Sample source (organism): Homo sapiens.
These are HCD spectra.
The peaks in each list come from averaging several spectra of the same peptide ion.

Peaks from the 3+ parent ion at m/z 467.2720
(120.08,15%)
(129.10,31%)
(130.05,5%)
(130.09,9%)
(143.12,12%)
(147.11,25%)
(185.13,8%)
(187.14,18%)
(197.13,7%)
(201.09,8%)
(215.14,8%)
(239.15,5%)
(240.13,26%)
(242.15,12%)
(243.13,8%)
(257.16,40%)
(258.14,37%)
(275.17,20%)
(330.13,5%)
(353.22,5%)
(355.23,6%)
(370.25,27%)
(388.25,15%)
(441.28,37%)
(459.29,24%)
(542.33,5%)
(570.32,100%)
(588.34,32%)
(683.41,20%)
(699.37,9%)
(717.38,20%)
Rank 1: KRRLEEEALQK 0.99
PTMs: none
Chemical formula: C59H106N20O19
Cleavages seen: 6 of 10
From protein: Rho GTPase-activating protein 29 (ARHGAP29, Q52LW3)
Residues: 371-381
Taxon: Homo sapiens
Fragment ions:
147.11: y1
275.17: y2
388.25: y3
459.29: y4
588.34: y5
717.38: y6
129.10: y1-H2O
130.09: y1-NH3
257.16: y2-H2O
258.14: y2-NH3
370.25: y3-H2O
441.28: y4-H2O
570.32: y5-H2O
699.37: y6-H2O
185.13: internal AL
201.09: internal EA
215.14: internal LE-CO
242.15: internal LQ
243.13: internal LE
330.13: internal EEA